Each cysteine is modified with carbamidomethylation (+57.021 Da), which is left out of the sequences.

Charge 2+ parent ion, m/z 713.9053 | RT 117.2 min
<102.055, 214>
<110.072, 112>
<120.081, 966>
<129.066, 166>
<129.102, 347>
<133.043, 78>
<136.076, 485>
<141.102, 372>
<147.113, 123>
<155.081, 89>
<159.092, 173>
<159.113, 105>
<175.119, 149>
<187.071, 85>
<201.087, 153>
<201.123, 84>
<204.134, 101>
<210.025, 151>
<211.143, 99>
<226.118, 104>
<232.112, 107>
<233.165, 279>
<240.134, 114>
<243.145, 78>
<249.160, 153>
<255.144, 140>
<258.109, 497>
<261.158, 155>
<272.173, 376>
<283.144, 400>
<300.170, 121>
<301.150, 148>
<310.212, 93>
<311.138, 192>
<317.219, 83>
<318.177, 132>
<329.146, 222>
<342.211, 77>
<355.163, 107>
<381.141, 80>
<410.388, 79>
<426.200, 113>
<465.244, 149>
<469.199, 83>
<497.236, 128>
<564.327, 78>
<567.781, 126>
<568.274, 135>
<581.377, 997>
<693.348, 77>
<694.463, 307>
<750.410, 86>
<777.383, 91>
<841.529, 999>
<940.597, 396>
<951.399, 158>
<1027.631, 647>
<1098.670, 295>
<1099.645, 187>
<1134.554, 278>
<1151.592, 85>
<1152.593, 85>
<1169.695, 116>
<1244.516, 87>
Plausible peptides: unidentified
Measured neutral mass: 1425.796 Da

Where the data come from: The biological source of the sample is Dreissena rostriformis bugensis. Conditions of this sample: material: digestive gland. Proteins were digested with trypsin. The instrument was Q Exactive HF-X.